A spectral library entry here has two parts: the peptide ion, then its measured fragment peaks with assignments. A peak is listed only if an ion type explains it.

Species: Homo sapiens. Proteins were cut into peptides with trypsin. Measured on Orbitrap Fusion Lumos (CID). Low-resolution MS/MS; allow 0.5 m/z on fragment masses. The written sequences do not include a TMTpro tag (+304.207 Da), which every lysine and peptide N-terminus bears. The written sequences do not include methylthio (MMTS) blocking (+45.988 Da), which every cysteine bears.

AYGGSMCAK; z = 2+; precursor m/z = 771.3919
348.3 6 a1
376.2 27 b1
451.3 18 y1
522.4 6 y2
539.4 17 b2
596.4 8 b3
671.3 9 y3
672.2 5 y3 13C
740.4 11 b5
762.3 100 precursor-H2O 2+
802.4 8 y4
889.3 6 y5
1003.5 18 y7
1020.5 8 b7
1091.5 17 b8
1166.6 40 y8
1167.4 9 y8 13C
Probability correct: 99%

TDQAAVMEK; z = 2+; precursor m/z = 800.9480
433.4 8 y1-H2O
451.4 52 y1
521.3 68 b2
562.4 7 y2-H2O
580.3 18 y2
649.4 11 b3
711.4 59 y3
712.6 9 y3 13C
720.4 21 b4
791.7 100 precursor-H2O 2+
810.5 40 y4
881.6 27 y5
890.5 58 b6
891.5 7 b6 13C
952.7 19 y6
1021.6 22 b7
1063.6 26 y7-NH3
1080.6 47 y7
1081.6 8 y7 13C
1150.6 52 b8
1151.5 12 b8 13C
1195.6 18 y8
Probability correct: 99%